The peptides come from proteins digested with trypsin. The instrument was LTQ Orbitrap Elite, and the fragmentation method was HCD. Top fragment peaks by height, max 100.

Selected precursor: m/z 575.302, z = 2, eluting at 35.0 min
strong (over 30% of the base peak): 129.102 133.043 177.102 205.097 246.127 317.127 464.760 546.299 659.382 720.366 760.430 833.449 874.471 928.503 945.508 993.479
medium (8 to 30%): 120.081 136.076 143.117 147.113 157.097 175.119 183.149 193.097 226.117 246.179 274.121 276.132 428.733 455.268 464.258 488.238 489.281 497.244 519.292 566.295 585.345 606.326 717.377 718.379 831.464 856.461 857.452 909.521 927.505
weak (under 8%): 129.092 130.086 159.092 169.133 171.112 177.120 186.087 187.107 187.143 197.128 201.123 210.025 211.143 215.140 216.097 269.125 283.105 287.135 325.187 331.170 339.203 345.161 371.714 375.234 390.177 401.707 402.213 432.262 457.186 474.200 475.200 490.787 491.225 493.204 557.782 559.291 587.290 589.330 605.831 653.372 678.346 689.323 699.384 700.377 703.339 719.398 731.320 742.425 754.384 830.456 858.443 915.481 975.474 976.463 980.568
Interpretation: GFANTLGNSLR [99%]
Molecular formula: C49H80N16O16 | Calculated mass: 1148.5938 Da | Matched intensity: 41% | Bond coverage: 8 of 10
Ions assigned:
175.119  y1 +R
375.234  y3 +SL
489.281  y4 +N
546.299  y5 +G
659.382  y6 +L
760.430  y7 +T
874.471  y8 +N
945.508  y9 +A
205.097  b2 +GF
276.132  b3 +A
390.177  b4 +N
491.225  b5 +T
742.425  y7-18
371.714  y7-18^2
856.461  y8-18
857.452  y8-17
428.733  y8-18^2
927.505  y9-18
464.258  y9-18^2
474.200  b5-17
177.102  a2
566.295  parent-18^2
143.117  int(LG-28)
171.112  int(LG)
186.087  int(AN)
187.143  int(TL-28)
197.128  int(TL-18)
201.123  int(SL)
215.140  int(TL)
216.097  int(NT)
269.125  int(ANT-18)
287.135  int(ANT)
120.081  imm F